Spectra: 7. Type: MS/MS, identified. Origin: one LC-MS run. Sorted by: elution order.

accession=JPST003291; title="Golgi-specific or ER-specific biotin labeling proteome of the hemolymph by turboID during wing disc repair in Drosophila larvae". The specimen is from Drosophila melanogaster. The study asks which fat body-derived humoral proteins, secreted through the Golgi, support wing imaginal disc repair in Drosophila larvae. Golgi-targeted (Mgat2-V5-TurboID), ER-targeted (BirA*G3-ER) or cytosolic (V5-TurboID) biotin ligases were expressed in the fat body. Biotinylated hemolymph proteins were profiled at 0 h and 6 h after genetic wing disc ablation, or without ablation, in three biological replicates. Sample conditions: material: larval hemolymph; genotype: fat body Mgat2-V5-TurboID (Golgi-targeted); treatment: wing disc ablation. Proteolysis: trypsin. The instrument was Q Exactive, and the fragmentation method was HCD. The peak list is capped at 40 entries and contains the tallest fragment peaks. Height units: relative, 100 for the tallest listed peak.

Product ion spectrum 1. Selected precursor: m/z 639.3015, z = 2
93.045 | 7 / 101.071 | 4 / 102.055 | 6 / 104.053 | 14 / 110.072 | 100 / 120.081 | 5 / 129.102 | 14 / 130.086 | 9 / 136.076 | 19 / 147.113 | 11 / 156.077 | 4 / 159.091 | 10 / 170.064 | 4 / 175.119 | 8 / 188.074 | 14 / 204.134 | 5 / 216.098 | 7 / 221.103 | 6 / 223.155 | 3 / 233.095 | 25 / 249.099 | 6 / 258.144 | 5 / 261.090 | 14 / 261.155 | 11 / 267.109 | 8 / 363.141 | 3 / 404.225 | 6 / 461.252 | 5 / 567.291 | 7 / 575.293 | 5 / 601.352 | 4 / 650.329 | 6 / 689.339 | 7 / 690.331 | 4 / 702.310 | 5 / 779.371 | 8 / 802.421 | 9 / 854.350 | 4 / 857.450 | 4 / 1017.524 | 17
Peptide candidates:
1. MESQLNNWQK - confident
Theoretical neutral mass: 1276.5870 Da; Matched intensity: 34%; Protein match: Tiggrin (Tig, Q9VMD9); Order taken from the database: M1-E2, S3-Q4, W8-Q9
Annotated peaks: y1 = 147.113; y3 = 461.252; y4 = 575.293; y5 = 689.339; y6 = 802.421; b2 = 261.090; y1-H2O = 129.102; y1-NH3 = 130.086; y2-NH3 = 258.144; a2 = 233.095; imm(Q) = 101.071; imm(E) = 102.055; imm(M) = 104.053; imm(W) = 159.091

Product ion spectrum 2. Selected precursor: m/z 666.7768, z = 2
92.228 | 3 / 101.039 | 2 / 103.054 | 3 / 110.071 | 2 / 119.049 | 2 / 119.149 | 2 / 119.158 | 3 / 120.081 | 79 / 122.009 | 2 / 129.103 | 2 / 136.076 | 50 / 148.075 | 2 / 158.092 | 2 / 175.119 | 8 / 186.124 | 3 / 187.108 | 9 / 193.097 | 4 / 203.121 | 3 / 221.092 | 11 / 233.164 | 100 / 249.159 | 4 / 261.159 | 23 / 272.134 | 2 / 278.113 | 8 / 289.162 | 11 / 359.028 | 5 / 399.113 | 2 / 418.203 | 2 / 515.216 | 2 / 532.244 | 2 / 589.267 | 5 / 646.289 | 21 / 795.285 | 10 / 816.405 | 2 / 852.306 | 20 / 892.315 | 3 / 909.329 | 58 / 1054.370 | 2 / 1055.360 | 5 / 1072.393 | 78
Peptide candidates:
1. FIYGGC[+45.9877]GGNENR - fairly confident
Protein match: Immune induced molecule 33, isoform A (IM33, Q9VQT8)
Annotated peaks: y1 = 175.119; y2 = 289.162; y3 = 418.203; y4 = 532.244; y5 = 589.267; y6 = 646.289; y7 = 795.285; y8 = 852.306; y9 = 909.329; y10 = 1072.393; b2 = 261.159; y1-NH3 = 158.092; y2-NH3 = 272.134; y4-NH3 = 515.216; y10-NH3 = 1055.360; a2 = 233.164; int. YG-CO = 193.097; int. YG = 221.092; int. YGG = 278.113; imm(F) = 120.081; imm(Y) = 136.076

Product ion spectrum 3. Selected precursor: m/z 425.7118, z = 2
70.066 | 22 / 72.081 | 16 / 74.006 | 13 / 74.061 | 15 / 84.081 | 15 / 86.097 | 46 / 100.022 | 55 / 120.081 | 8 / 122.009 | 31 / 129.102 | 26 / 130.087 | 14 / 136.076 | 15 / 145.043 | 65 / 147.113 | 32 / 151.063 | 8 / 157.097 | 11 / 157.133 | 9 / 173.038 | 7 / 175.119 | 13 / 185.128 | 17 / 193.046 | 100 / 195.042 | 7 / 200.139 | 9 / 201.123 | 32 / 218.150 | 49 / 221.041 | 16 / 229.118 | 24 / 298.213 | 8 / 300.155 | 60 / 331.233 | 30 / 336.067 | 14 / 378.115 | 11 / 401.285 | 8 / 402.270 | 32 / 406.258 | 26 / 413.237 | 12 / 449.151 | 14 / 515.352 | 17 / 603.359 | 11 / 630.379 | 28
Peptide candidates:
1. AC[+45.9877]DIALAK - fairly confident
Protein match: Apolipophorins (apolpp, Q9V496)
Annotated peaks: y1 = 147.113; y2 = 218.150; y3 = 331.233; y4 = 402.270; y5 = 515.352; y6 = 630.379; b2 = 221.041; b3 = 336.067; b4 = 449.151; y1-H2O = 129.102; y1-NH3 = 130.087; y2-H2O = 200.139; y2-NH3 = 201.123; a2 = 193.046; int. IA-CO = 157.133; int. IA = 185.128; int. DI = 229.118; int. IAL = 298.213; int. DIA = 300.155; int. C[+45.9877]DI = 378.115; int. DIAL = 413.237; imm(K-NH3) = 84.081; imm(L/I) = 86.097

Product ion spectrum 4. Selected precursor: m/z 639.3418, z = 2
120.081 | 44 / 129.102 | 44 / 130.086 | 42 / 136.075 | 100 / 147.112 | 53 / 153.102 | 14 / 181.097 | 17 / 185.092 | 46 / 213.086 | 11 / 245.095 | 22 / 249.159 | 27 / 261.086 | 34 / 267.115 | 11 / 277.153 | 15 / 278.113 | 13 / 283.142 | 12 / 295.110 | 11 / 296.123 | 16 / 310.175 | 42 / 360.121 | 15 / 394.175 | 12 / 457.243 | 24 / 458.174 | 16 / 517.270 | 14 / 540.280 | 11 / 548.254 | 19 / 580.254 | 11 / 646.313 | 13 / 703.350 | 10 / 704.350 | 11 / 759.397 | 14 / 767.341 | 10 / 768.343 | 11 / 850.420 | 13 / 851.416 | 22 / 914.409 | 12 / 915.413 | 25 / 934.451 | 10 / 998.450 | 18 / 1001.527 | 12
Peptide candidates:
1. YLELLESPTGR - fairly confident
Theoretical neutral mass: 1276.6663 Da; Matched intensity: 22%; Protein match: Imaginal disk growth factor 6 (Idgf6, Q23997); Order taken from the database: Y1-L2, E3-L4, S7-R11
Annotated peaks: y5 = 517.270; y6 = 646.313; y7 = 759.397; y9 = 1001.527; b2 = 277.153; a2 = 249.159; imm(Y) = 136.075

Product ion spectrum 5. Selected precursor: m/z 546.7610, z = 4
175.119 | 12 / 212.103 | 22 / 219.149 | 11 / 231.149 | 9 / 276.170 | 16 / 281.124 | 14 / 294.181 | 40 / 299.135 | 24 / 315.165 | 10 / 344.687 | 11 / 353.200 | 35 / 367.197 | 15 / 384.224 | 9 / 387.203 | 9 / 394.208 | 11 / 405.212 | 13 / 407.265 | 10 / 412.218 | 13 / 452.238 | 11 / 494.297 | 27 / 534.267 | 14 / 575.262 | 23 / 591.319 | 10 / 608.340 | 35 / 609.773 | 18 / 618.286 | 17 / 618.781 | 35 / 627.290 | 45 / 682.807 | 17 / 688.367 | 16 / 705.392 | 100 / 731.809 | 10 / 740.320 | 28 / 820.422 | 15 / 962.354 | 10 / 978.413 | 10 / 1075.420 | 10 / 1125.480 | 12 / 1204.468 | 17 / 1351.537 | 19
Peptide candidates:
1. KFELNDRPC[+45.9877]SQDPNSLFK - fairly confident
Protein match: Galactose-specific C-type lectin, isoform A (Lectin-galC1, Q9VIX1)
Annotated peaks: y2 = 294.181; y3 = 407.265; y4 = 494.297; y5 = 608.340; y6 = 705.392; y6++ = 353.200; y7 = 820.422; b2 = 276.170; b3 = 405.212; b7++ = 452.238; b9++ = 575.262; b10++ = 618.781; b11++ = 682.807; b12++ = 740.320; y5-NH3 = 591.319; y6-NH3 = 688.367; y6-NH3++ = 344.687; b3-H2O = 387.203; b10-H2O++ = 609.773; b12-NH3++ = 731.809; int. PN = 212.103; int. PNS-H2O = 281.124; int. PNS = 299.135; int. NSL = 315.165; int. PNSL = 412.218

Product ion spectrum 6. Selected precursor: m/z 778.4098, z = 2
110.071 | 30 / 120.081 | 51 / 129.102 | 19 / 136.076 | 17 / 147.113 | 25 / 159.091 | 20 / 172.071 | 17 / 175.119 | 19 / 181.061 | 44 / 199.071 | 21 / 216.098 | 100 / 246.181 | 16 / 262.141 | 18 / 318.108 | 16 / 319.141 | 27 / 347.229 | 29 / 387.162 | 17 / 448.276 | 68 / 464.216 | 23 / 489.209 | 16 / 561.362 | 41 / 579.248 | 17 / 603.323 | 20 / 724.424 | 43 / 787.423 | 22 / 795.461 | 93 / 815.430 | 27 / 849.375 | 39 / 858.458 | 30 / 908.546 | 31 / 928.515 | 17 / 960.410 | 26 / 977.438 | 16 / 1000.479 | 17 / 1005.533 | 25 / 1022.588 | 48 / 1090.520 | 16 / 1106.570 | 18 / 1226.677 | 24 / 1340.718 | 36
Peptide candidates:
1. SQNGFNIAYITTVK - confident
Theoretical neutral mass: 1554.8042 Da; Matched intensity: 62%; Protein match: Apolipophorins (apolpp, Q9V496); Order taken from the database: S1-Q2
Annotated peaks: y1 = 147.113; y2 = 246.181; y3 = 347.229; y4 = 448.276; y5 = 561.362; y6 = 724.424; y7 = 795.461; y8 = 908.546; y9 = 1022.588; y11 = 1226.677; y12 = 1340.718; b2 = 216.098; b4 = 387.162; y1-H2O = 129.102; b2-NH3 = 199.071; b9-H2O = 977.438; int. NG = 172.071; int. NGF = 319.141; imm(F) = 120.081; imm(Y) = 136.076
Looks chimeric with: KPEAIEFIGNM(+15.99)LQGNVDAMDK (3+, m/z 779.38): y2 = 262.141; y4 = 464.216; y5 = 579.248; b7 = 815.430; y8 = 849.375; b8 = 928.515; y10 = 1090.520

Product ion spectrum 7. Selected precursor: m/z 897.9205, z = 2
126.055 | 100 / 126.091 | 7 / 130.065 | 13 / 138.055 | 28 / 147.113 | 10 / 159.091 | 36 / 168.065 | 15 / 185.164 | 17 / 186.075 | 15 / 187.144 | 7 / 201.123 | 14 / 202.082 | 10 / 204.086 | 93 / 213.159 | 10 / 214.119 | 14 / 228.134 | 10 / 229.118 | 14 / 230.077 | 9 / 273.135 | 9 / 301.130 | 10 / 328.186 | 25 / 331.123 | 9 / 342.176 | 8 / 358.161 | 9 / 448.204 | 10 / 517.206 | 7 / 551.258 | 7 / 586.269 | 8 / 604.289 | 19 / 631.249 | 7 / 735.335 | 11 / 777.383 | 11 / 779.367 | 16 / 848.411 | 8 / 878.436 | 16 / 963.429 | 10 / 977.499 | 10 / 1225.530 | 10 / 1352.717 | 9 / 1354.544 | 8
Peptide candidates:
1. LVDLEC[+45.9877]IDLMGVDEGK - fairly confident
Protein match: Hemolectin (Hml, Q9U5D0)
Annotated peaks: y1 = 147.113; y4 = 448.204; y6 = 604.289; y7 = 735.335; y8 = 848.411; y9 = 963.429; y11 = 1225.530; y12 = 1354.544; b2 = 213.159; b3 = 328.186; a2 = 185.164; int. DLE = 358.161